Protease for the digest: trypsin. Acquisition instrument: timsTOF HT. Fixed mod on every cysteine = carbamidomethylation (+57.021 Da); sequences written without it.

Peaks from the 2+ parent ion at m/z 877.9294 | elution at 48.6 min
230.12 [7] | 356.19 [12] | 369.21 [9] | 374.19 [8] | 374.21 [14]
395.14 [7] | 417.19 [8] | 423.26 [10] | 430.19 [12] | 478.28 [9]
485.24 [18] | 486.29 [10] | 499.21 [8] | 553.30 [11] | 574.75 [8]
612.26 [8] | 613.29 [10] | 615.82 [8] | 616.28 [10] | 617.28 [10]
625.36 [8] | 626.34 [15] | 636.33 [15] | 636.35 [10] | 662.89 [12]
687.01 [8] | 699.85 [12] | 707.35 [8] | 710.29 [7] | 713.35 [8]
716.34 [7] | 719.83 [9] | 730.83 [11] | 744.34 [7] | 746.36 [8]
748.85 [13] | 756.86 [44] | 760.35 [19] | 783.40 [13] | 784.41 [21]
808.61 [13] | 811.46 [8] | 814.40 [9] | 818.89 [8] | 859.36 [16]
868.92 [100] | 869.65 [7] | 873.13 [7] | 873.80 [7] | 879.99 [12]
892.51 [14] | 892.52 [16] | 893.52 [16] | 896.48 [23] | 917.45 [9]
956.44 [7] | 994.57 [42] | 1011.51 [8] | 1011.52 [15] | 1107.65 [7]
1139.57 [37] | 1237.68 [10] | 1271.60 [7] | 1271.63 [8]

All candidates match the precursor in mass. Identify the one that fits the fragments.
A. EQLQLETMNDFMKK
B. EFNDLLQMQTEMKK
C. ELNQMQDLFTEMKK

Candidate C, ELNQMQDLFTEMKK. Matches among the b and y ions: 0 for A, 1 for B and 11 for C.

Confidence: confident
Labelled peaks: 356.19 [internal LNQ] | 485.24 [b4] | 616.28 [b5] | 636.33 [y5] | 699.85 [y11^2+] | 716.34 [a6] | 744.34 [b6] | 756.86 [y12^2+] | 783.40 [y6] | 859.36 [b7] | 868.92 [prec-H2O^2+] | 896.48 [y7] | 1011.52 [y8] | 1139.57 [y9]